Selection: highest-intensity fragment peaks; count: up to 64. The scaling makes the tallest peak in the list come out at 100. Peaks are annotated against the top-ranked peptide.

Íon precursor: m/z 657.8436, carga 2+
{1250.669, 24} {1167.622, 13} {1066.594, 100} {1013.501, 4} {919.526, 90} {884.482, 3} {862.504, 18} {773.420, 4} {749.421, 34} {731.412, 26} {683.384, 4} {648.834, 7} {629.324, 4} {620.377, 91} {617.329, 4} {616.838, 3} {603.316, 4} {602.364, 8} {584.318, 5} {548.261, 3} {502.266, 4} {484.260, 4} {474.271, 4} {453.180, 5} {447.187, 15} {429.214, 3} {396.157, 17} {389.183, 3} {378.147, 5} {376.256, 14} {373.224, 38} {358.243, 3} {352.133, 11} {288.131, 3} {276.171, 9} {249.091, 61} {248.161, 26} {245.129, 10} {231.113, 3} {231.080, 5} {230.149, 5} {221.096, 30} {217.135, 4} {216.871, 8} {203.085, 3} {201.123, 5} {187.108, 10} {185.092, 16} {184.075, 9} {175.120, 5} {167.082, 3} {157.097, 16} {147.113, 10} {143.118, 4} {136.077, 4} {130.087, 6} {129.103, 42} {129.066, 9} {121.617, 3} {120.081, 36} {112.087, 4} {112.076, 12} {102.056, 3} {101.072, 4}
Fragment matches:
y1 +K: 147.11
y2 +T: 248.16
y3 +K: 376.26
y5 +PF: 620.38
y6 +E: 749.42
y7 +I: 862.50
y8 +G: 919.53
y9 +F: 1066.59
y10^2 +T: 584.32
b2 +M(+15.99)T: 249.09
b3 +F: 396.16
b4 +G: 453.18
y1-H2O: 129.10
y1-NH3: 130.09
y2-H2O: 230.15
y3-H2O: 358.24
y5-H2O: 602.36
y6-H2O: 731.41
b2-CH4SO: 185.09
b2-H2O: 231.08
b3-H2O: 378.15
b4-CH4SO: 389.18
b5-CH4SO: 502.27
b5-H2O: 548.26
a2: 221.10
p-H2O^2: 648.83
internal-PF-CO: 217.14
internal-PF: 245.13
internal-FK: 276.17
internal-PFK: 373.22
internal-PFKT: 474.27
imm(E): 102.06
imm(F): 120.08
What it could be:
- M(+15.99)TFGIEPFKTK	almost certain
Mods: oxidation on M1
Elemental formula: C61H95N13O17S
Error: +2.8 ppm
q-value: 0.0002
Species: Homo sapiens
Measured neutral mass: 1313.673 Da
Order not shown by the fragments: P7-F8

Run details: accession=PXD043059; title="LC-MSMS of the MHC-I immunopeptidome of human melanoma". Species of origin: Homo sapiens. The sample: extract: MHC class I immunoprecipitated peptides. The spectra come from peptides that were not subjected to protease digestion. The data come from orbitrap.